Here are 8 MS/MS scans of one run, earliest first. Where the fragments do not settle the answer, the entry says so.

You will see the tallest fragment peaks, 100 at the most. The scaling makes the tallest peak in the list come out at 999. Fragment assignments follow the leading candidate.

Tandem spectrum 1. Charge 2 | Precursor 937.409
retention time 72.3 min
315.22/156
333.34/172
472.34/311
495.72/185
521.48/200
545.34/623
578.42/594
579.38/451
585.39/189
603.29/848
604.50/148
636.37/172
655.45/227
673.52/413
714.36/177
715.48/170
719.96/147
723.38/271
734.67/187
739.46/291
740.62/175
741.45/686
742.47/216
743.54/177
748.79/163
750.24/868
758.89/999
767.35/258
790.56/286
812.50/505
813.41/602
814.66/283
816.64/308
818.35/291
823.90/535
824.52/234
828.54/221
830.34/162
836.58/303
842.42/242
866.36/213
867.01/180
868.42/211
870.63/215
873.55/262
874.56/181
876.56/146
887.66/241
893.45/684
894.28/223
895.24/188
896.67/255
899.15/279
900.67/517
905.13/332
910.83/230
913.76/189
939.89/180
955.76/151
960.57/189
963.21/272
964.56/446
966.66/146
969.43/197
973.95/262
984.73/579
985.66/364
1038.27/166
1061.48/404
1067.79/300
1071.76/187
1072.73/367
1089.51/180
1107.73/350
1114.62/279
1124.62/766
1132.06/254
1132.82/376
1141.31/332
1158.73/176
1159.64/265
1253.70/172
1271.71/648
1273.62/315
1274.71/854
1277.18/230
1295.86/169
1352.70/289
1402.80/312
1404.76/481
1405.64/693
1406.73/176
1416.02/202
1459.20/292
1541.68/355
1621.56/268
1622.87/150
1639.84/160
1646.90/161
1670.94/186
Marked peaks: 315.22 is y3-H2O, 333.34 is y3, 472.34 is b4, 545.34 is y5, 585.39 is b5-H2O, 603.29 is b5, 636.37 is y11²⁺, 655.45 is y6-H2O, 673.52 is y6, 750.24 is b6, 758.89 is y13²⁺, 816.64 is y14²⁺, 836.58 is y7, 867.01 is y15²⁺, 893.45 is y8, 894.28 is y8 13C, 964.56 is y9, 1124.62 is y10, 1271.71 is y11, 1402.80 is y12, 1541.68 is b13
Possible identities:
1. (fo)-ITDNMFC(cam)AGYKPDEGK (90%)
PTMs: formylation on the N-terminus and carbamidomethylation on C7
Calculated monoisotopic mass: 1872.8022 Da
Backbone bonds with an ion: 12 of 15
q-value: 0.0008
Source protein: Prothrombin (F2, P00734)
Organism: Homo sapiens

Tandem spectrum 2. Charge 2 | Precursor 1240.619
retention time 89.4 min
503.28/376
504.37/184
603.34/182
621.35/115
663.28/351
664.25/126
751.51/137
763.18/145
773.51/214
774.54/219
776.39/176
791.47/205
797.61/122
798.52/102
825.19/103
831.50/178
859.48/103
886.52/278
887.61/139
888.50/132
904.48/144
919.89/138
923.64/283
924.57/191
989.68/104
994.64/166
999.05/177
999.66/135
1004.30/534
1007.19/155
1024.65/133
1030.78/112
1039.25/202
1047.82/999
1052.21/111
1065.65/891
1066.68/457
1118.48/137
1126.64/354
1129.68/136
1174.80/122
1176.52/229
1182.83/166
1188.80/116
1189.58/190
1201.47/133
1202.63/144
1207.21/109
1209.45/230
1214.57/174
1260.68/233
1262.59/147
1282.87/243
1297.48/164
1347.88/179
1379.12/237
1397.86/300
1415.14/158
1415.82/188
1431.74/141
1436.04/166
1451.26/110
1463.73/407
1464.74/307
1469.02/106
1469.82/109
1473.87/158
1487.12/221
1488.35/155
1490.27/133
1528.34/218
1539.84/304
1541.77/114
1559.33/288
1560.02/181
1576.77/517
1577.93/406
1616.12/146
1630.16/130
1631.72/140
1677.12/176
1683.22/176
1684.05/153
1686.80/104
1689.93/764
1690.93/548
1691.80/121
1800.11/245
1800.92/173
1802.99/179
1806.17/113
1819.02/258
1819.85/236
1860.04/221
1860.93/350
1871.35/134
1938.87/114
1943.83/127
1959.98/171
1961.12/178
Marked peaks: 503.28 is y5, 603.34 is b6-H2O, 621.35 is b6, 663.28 is y6, 664.25 is y6 13C, 773.51 is b8-H2O, 776.39 is y7, 791.47 is b8, 886.52 is b9-H2O, 887.61 is b9-H2O 13C, 904.48 is b9, 923.64 is y8, 924.57 is y8 13C, 989.68 is a10, 994.64 is y9, 999.05 is y19²⁺, 999.66 is b10-H2O, 1047.82 is y20²⁺, 1065.65 is y10, 1066.68 is y10 13C, 1126.64 is y22²⁺, 1397.86 is b14-H2O, 1415.82 is b14, 1463.73 is y14, 1464.74 is y14 13C, 1539.84 is b16-H2O, 1576.77 is y15, 1577.93 is y15 13C, 1689.93 is y16, 1690.93 is y16 13C, 1802.99 is y17, 1860.04 is y18, 1959.98 is b19-H2O, 1961.12 is b19-H2O 13C
Possible identities:
1. EVGTPHGIILD(-h2o)SVDAAFIC(cam)PGSSR (50%)
2. EVGTPHGIILDS(-h2o)VDAAFIC(cam)PGSSR (20%)
3. EVGTPHGIILDSVD(-h2o)AAFIC(cam)PGSSR (15%)
The site of the modification is ambiguous.
Source protein: Hemopexin (HPX, P02790)
Organism: Homo sapiens

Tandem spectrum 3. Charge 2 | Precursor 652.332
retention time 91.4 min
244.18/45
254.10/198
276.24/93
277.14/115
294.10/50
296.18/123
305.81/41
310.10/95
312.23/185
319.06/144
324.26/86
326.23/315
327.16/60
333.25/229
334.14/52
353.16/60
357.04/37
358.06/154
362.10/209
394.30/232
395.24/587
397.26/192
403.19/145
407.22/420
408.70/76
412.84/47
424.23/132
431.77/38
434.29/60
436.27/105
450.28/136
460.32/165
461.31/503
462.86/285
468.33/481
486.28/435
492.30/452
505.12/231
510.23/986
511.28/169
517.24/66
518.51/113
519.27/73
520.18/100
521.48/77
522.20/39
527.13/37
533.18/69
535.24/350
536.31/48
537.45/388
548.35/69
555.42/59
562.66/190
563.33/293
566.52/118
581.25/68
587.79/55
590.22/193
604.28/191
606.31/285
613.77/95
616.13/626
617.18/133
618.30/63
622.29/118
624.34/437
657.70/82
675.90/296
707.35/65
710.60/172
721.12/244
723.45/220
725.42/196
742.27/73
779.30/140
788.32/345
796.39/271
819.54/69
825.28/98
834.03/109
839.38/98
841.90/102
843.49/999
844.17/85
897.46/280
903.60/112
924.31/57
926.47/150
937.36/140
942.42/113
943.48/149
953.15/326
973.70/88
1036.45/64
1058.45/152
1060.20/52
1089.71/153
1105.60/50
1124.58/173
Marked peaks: 244.18 is y2, 362.10 is b3, 407.22 is y3, 461.31 is b4, 707.35 is b6-H2O, 725.42 is b6, 796.39 is b7, 843.49 is y7, 897.46 is b8, 942.42 is y8
Possible identities:
1. (fo)-YGLVTYATYPK (85%)
PTMs: formylation on the N-terminus
Calculated monoisotopic mass: 1302.6496 Da
Backbone bonds with an ion: 6 of 10
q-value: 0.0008
Source protein: Complement factor B (CFB, P00751)
Organism: Homo sapiens

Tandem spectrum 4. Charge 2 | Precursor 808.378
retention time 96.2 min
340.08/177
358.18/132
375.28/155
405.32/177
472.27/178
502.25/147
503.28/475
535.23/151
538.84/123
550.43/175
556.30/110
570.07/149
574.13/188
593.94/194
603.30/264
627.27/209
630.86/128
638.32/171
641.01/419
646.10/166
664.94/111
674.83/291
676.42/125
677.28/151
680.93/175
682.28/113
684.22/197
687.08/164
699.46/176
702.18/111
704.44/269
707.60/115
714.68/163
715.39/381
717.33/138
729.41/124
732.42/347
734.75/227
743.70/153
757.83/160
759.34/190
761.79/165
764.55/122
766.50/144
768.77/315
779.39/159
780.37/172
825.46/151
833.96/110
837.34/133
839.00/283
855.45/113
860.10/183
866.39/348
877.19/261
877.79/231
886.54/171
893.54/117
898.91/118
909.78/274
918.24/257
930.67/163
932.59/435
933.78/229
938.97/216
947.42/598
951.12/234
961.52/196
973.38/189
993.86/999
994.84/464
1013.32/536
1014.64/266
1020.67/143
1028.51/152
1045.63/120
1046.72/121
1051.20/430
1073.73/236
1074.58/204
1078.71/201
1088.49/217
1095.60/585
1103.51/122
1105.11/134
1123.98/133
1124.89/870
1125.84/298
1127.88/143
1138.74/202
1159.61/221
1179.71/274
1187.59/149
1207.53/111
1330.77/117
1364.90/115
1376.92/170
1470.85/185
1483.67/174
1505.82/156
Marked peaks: 340.08 is b3-H2O, 358.18 is b3, 375.28 is y3, 503.28 is b4-H2O, 603.30 is y5, 684.22 is b5, 732.42 is y6, 866.39 is b7-H2O, 932.59 is y8, 933.78 is y8 13C, 1013.32 is b8, 1095.60 is y9
Possible identities:
1. (fo)-ELSYYSLEDLNNK (70%)
2. ELS(fo)YYSLEDLNNK (20%)
The site of the modification is ambiguous.
Source protein: Complement C5 (C5, P01031)
Organism: Homo sapiens

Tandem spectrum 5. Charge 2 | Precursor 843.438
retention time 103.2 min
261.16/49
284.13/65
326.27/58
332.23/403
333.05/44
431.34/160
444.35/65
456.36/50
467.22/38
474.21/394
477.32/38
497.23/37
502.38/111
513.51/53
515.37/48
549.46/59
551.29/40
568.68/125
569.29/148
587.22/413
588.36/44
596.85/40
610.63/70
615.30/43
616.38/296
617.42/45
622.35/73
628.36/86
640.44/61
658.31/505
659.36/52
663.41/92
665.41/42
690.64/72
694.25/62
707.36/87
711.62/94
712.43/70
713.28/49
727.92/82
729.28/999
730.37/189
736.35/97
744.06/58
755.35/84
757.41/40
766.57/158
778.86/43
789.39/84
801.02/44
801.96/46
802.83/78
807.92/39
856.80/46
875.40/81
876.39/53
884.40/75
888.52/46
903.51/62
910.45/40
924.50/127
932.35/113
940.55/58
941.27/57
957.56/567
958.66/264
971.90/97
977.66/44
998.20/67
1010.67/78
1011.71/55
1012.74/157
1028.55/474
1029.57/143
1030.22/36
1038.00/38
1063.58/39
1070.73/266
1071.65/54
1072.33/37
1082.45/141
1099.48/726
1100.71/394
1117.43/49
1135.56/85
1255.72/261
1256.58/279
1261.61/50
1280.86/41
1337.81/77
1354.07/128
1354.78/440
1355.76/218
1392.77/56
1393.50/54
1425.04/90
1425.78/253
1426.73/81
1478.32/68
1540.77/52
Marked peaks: 261.16 is y2, 284.13 is b3-H2O, 332.23 is y3, 431.34 is y4, 474.21 is b5, 502.38 is y5, 569.29 is b6-H2O, 587.22 is b6, 588.36 is b6 13C, 616.38 is y6, 617.42 is y6 13C, 640.44 is b7-H2O, 658.31 is b7, 659.36 is b7 13C, 729.28 is b8 or y7, 736.35 is y15²⁺, 957.56 is y9, 958.66 is y9 13C, 1010.67 is y10-H2O, 1028.55 is y10, 1029.57 is y10 13C, 1070.73 is b11, 1071.65 is b11 13C, 1099.48 is y11, 1255.72 is b13, 1337.81 is b14-NH3, 1354.78 is b14, 1355.76 is b14 13C, 1425.78 is b15, 1426.73 is b15 13C
Possible identities:
1. (fo)-SVSDGIAALDLNAVANK (90%)
PTMs: formylation on the N-terminus
Calculated monoisotopic mass: 1684.8632 Da
Backbone bonds with an ion: 10 of 16
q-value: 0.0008
Source protein: Apolipoprotein B-100 (APOB, P04114)
Organism: Homo sapiens

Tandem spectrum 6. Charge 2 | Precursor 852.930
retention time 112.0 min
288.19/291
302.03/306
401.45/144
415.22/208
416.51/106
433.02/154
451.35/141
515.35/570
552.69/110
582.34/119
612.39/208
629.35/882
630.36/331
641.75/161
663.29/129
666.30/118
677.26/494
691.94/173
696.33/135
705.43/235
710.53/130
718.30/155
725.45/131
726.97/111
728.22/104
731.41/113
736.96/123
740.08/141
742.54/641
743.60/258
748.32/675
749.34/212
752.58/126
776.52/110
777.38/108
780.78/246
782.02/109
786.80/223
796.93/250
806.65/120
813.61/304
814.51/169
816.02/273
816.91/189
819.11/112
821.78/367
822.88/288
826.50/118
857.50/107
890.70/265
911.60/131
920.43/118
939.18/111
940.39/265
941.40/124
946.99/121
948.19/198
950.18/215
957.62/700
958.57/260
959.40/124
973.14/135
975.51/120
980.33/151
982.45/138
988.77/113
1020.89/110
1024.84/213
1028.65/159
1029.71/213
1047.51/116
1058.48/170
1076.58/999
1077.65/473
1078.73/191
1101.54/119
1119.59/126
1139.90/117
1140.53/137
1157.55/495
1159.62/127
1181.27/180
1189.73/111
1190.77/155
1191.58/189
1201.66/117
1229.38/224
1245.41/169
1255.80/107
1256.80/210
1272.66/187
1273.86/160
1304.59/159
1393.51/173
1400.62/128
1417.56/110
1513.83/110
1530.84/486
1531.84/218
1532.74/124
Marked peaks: 288.19 is y2, 302.03 is b3-H2O, 415.22 is b4-H2O, 515.35 is y5, 612.39 is y6-NH3, 629.35 is y6, 630.36 is y6 13C, 677.26 is b6, 725.45 is y7-NH3, 736.96 is y14²⁺, 742.54 is y7, 743.60 is y7 13C, 748.32 is b7, 749.34 is b7 13C, 957.62 is y9, 958.57 is y9 13C, 1028.65 is y10, 1058.48 is b10-H2O, 1076.58 is b10, 1077.65 is b10 13C, 1157.55 is y11, 1272.66 is y12, 1304.59 is b13, 1400.62 is b14-NH3, 1530.84 is b15, 1531.84 is b15 13C
Possible identities:
1. (fo)-GFSLDEATNLNGGLLR (90%)
PTMs: formylation on the N-terminus
Calculated monoisotopic mass: 1703.8479 Da
Backbone bonds with an ion: 11 of 15
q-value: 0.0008
Source protein: Inter-alpha-trypsin inhibitor heavy chain H1 (ITIH1, P19827)
Organism: Homo sapiens

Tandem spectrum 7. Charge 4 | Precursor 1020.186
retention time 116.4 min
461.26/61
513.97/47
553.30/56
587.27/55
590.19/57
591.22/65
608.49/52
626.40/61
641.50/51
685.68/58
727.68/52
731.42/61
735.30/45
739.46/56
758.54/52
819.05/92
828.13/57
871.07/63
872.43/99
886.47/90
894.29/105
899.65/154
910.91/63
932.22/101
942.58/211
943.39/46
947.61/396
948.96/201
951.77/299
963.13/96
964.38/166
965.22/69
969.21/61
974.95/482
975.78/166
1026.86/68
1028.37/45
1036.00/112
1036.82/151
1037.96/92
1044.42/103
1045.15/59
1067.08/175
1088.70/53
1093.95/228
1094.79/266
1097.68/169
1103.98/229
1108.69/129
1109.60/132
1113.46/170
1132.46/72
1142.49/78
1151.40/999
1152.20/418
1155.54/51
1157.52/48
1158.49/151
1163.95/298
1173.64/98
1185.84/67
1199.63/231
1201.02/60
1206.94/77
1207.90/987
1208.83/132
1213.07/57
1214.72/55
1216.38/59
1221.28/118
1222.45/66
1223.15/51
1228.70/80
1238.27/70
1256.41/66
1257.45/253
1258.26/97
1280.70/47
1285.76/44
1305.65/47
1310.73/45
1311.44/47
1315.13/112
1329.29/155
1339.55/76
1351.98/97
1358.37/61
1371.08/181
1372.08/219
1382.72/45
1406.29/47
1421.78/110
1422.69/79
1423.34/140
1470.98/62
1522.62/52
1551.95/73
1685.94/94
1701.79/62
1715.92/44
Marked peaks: 590.19 is b4-NH3, 886.47 is y23³⁺, 899.65 is y16²⁺, 932.22 is b14²⁺, 964.38 is y17²⁺, 1028.37 is b7-NH3, 1044.42 is y18²⁺, 1108.69 is y19²⁺, 1155.54 is b8-H2O, 1163.95 is y20-H2O²⁺, 1213.07 is b19²⁺, 1256.41 is b20²⁺, 1280.70 is y22²⁺, 1310.73 is b9, 1329.29 is y23²⁺, 1421.78 is b10, 1422.69 is b10 13C
Possible identities:
1. QYWEYQFQHQ(-nh3)PSQEEC(cam)EGSSLSAVFEHFAMMQR (25%)
2. QYWEYQFQHQPSQ(-nh3)EEC(cam)EGSSLSAVFEHFAMMQR (5%)
The site of the modification is ambiguous.

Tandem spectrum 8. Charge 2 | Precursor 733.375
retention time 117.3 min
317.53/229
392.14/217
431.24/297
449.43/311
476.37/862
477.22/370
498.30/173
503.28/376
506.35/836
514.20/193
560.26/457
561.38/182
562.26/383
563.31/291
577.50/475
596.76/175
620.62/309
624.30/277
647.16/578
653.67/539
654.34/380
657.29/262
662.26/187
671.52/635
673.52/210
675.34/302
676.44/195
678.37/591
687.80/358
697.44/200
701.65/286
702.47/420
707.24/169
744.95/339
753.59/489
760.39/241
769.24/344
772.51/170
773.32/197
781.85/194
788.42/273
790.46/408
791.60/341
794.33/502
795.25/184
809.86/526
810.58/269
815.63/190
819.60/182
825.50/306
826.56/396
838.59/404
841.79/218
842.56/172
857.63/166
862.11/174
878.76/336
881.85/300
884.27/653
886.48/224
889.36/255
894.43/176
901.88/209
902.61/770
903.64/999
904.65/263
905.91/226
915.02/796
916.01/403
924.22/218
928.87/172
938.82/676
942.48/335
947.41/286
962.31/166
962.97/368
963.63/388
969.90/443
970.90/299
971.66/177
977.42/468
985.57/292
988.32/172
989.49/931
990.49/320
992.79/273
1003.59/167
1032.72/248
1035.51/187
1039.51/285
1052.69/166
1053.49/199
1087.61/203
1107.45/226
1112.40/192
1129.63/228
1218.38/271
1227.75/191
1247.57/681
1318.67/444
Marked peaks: 506.35 is y4, 577.50 is y5, 657.29 is b7-H2O, 675.34 is b7, 678.37 is y6, 788.42 is b8, 889.36 is b9, 977.42 is y8, 1107.45 is b11
Possible identities:
1. (fo)-GGSASTWLTAFALR (20%)
2. GGSAS(fo)TWLTAFALR (10%)
3. GGS(fo)ASTWLTAFALR (5%)
The site of the modification is ambiguous.

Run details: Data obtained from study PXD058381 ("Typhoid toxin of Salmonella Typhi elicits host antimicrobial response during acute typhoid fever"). The sample analysed here came from Homo sapiens. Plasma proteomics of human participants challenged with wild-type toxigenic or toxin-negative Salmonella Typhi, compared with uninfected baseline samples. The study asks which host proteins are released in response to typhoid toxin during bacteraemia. Plasma immunodepleted of 14 abundant proteins (MARS-14), acetone precipitated, S-Trap trypsin digestion; nanoLC (125 min gradient, C18) on Orbitrap Elite, label-free quantification with MaxQuant. Conditions of this sample: material: blood plasma, immunodepleted of 14 abundant proteins. Cleavage enzyme: trypsin. Instrument: LTQ Orbitrap Elite; fragmentation: CID. Expect fragment mass errors of up to 0.5 m/z.